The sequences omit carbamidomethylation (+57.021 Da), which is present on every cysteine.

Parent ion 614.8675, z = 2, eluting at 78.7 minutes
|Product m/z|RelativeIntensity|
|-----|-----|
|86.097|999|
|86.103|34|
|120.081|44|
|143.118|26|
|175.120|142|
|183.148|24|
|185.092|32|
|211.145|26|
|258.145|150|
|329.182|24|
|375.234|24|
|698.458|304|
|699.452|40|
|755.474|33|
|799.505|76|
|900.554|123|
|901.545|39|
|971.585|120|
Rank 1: SGIATTPLLSIR, probability 99%
Mods: none
Calculated mass: 1227.7187 Da
Intensity explained: 89%
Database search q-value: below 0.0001
Neutral mass: 1227.720 Da
Order not shown by the fragments: S1-I3, P7-L9, S10-I11
Identified fragments:
y1	175.120
y3	375.234
y6	698.458
y7	799.505
y8	900.554
y9	971.585
b3	258.145
b4	329.182
int(PL-CO)	183.148
int(PL)	211.145
imm. L/I	86.097

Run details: Sampled organism(s): Microbacterium sp. LEw-1055. Digested with trypsin. The spectra were recorded on Q Exactive HF.